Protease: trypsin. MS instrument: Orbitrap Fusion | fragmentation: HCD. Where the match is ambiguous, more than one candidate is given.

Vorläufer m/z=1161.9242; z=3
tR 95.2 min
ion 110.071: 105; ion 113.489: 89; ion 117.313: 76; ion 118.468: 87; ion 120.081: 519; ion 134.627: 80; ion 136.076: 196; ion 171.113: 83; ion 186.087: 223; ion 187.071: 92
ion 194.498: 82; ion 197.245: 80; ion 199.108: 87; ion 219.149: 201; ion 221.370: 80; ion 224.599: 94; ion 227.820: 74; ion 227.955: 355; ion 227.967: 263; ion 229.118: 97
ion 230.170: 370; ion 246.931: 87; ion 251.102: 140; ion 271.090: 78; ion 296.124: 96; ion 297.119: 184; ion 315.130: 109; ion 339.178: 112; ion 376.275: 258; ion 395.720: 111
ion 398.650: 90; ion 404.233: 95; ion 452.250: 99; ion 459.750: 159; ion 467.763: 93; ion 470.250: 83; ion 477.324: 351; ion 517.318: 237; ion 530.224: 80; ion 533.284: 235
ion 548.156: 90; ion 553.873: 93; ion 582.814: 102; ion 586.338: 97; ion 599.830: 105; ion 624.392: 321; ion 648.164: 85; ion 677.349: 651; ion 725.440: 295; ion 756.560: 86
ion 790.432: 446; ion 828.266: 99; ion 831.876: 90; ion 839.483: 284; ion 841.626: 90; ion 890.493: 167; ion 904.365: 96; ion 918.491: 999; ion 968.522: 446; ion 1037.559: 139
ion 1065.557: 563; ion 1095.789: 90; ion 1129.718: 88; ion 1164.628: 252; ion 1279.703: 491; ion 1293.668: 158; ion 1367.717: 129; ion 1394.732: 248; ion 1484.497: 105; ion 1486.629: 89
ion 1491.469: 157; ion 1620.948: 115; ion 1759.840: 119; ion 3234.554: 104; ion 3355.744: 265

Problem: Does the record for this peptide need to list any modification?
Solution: Yes. Reportable: a TMT 6/10/11-plex tag on the N-terminus, carbamidomethylation on C4 and a TMT 6/10/11-plex tag on K26.

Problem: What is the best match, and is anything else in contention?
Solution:
* [+229.1629]-SSLC[+57.0215]IQFVEGQFVDSYDPTIENTFTK[+229.1629] (90%)

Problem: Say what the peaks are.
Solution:
376.275 y1+
477.324 y2+
624.392 y3+
725.440 y4+
839.483 y5+
968.522 y6+
1279.703 y9+
1394.732 y10+
404.233 b2+
517.318 b3+
677.349 b4+
790.432 b5+
918.491 b6+
1065.557 b7+
1164.628 b8+
1293.668 b9+
890.493 a6+
1037.559 a7+
171.113 int PT-CO
186.087 int GQ
187.071 int EG
199.108 int PT
229.118 int VE
251.102 int SY
297.119 int EGQ-H2O
315.130 int EGQ
120.081 immonium F
136.076 immonium Y
230.170 intact tag

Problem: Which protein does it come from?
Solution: GTP-binding protein Rheb homolog (Rheb, Q9VND8), residues 19 to 44.